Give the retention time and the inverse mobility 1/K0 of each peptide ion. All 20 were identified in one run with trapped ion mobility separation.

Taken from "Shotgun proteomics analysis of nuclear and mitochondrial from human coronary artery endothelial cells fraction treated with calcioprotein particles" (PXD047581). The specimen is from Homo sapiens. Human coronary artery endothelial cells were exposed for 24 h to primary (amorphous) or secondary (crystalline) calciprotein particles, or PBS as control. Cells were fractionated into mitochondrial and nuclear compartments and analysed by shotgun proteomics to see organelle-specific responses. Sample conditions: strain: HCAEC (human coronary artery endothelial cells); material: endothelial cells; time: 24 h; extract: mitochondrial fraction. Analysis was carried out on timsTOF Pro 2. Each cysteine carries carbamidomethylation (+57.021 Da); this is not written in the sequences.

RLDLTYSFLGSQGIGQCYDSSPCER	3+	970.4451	40.8	0.995
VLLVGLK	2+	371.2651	26.9	0.744
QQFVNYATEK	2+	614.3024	15.4	0.902
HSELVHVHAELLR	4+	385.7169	17.0	0.760
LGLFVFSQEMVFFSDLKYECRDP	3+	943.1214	52.5	1.049
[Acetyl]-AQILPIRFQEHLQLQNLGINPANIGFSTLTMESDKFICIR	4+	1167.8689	52.5	1.142
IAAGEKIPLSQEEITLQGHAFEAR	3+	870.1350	33.2	1.029
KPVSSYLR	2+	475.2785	9.7	0.834
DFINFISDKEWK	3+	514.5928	42.0	0.802
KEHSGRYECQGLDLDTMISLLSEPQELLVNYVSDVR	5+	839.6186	53.5	0.914
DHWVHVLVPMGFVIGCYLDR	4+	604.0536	51.0	0.910
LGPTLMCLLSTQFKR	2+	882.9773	45.1	1.174
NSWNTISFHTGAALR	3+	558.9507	28.6	0.833
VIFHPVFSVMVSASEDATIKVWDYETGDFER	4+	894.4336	51.6	1.092
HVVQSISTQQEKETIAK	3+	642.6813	11.2	0.913
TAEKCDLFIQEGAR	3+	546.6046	18.1	0.829
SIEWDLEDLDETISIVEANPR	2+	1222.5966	52.2	1.270
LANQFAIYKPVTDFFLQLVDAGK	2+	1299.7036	53.4	1.379
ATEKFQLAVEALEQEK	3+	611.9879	33.2	0.895
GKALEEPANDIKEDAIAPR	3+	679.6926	19.2	0.932